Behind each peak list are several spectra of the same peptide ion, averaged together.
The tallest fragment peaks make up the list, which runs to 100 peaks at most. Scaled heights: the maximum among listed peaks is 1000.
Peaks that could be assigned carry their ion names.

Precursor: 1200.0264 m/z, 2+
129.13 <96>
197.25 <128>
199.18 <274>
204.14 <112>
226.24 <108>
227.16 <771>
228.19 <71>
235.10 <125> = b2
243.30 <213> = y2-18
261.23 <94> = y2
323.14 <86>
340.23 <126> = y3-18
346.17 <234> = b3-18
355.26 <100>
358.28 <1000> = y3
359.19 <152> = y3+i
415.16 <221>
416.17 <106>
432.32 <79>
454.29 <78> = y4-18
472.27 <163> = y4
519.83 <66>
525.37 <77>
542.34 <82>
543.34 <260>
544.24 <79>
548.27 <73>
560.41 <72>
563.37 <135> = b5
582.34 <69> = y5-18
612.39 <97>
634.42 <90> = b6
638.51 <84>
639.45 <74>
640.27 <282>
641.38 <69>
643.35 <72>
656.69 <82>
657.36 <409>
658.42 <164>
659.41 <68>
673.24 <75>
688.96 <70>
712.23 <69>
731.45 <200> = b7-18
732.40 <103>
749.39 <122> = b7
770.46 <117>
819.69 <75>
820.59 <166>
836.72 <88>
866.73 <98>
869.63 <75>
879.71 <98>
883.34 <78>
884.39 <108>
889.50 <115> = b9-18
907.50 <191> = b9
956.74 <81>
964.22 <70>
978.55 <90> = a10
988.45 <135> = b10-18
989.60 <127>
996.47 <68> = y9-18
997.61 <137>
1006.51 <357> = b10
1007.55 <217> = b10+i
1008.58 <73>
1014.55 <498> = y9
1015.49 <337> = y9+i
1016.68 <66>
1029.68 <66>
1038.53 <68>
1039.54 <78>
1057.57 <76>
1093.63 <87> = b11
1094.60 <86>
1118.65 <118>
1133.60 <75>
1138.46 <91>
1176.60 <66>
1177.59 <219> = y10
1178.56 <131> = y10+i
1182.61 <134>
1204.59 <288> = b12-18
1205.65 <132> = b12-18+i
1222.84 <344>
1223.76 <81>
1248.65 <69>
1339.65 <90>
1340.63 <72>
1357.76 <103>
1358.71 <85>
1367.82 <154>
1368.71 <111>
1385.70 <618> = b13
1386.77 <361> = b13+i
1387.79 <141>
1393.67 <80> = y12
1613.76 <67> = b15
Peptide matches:
1. HPEQAADSAVSEYPMGEQNPEI | 0.98
Modifications: none | Elemental formula: C101H151N27O39S | Monoisotopic mass: 2398.0383 Da | Matched intensity: 45% | Order taken from the database: H1-P2, E3-A5, S8-A9, P14-M15, G16-Q18, E21-I22

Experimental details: Species sampled: Zea mays. Fragmentation used: HCD. Fragments were measured at unit resolution, so match them within 0.5 m/z.